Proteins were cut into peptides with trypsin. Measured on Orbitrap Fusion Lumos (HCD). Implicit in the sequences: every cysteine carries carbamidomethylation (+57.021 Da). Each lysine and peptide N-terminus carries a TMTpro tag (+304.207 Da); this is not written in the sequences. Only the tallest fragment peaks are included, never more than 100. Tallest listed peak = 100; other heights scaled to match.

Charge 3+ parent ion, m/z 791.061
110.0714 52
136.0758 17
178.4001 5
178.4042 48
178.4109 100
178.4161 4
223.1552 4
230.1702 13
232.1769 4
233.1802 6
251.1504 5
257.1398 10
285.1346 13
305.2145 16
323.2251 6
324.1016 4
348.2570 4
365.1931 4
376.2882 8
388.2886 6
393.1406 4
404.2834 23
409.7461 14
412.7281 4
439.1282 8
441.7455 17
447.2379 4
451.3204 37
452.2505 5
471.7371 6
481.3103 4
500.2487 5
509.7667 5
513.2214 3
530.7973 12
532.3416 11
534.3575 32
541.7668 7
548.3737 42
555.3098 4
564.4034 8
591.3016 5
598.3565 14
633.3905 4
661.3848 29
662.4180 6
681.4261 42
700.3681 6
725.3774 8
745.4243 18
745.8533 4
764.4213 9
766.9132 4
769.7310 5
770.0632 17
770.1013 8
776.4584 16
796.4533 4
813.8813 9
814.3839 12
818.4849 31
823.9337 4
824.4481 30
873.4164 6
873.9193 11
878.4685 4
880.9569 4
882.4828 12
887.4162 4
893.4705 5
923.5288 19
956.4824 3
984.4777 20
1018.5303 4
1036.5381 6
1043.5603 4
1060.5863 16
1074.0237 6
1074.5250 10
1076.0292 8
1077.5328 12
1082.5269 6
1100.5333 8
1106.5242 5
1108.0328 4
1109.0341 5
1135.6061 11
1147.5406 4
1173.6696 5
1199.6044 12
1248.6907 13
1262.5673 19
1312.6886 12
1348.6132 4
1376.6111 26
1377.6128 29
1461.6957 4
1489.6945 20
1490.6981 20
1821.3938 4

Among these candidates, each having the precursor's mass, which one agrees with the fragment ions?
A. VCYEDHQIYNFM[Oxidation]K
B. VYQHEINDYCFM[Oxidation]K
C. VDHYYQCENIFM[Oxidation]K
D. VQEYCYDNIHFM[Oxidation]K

Option D, VQEYCYDNIHFM[Oxidation]K. The number of matched b and y ions is 7 for A, 6 for B, 6 for C and 17 for D.

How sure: very strong
Identified fragments: Imm-H (110.0714) | Imm-Y (136.0758) | cleaved tag (305.2145) | int NIH (365.1931) | a1 (376.2882) | int YDN (393.1406) | b1 (404.2834) | y4-CH4SO²⁺ (409.7461) | int CYD (439.1282) | y4²⁺ (441.7455) | y1 (451.3204) | b2 (532.3416) | y2-CH4SO (534.3575) | y6²⁺ (555.3098) | y2 (598.3565) | a3 (633.3905) | b3 (661.3848) | y3-CH4SO (681.4261) | y3 (745.4243) | precursor-CH4SO³⁺ (769.7310) | a4 (796.4533) | b10²⁺ (813.8813) | b10²⁺ iso1 (814.3839) | y4-CH4SO (818.4849) | b4 (824.4481) | y4 (882.4828) | b11²⁺ (887.4162) | a5 (956.4824) | b5 (984.4777) | b6 (1147.5406) | b7 (1262.5673) | a8 (1348.6132) | b8 (1376.6111) | b8 iso1 (1377.6128) | a9 (1461.6957) | b9 (1489.6945) | b9 iso1 (1490.6981)